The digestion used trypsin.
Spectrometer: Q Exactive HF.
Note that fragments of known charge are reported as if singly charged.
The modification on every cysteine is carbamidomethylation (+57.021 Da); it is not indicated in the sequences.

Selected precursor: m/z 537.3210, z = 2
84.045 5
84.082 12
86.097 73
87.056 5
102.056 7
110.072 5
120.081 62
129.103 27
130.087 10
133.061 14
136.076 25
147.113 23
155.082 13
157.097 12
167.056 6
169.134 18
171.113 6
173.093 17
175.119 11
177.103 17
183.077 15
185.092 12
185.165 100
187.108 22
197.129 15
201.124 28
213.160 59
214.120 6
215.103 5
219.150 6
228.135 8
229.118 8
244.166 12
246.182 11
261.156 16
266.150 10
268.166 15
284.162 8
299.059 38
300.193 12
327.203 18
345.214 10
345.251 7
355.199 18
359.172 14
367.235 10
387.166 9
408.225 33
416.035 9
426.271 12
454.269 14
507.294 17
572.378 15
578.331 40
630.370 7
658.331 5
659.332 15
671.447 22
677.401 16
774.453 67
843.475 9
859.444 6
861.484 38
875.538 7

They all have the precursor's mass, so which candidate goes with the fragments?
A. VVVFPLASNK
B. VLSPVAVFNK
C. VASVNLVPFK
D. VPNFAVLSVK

B. Number of matched b and y ions: 2 for A, 10 for B, 2 for C and 3 for D.

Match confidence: confident, 99%
Fragment annotation: 84.082 = K-NH3 immonium | 86.097 = L/I immonium | 87.056 = N immonium | 120.081 = F immonium | 129.103 = y1-H2O | 130.087 = y1-NH3 | 147.113 = y1 | 157.097 = internal SP-CO | 169.134 = internal PV-CO | 171.113 = internal VA | 185.092 = internal SP | 185.165 = a2 | 197.129 = internal PV | 201.124 = internal LS | 213.160 = b2 | 261.156 = y2 | 266.150 = internal SPV-H2O | 268.166 = internal PVA | 284.162 = internal SPV | 300.193 = b3 | 355.199 = internal SPVA | 367.235 = internal PVAV | 408.225 = y3 | 507.294 = y4 | 578.331 = y5 | 677.401 = y6 | 774.453 = y7 | 843.475 = y8-H2O | 861.484 = y8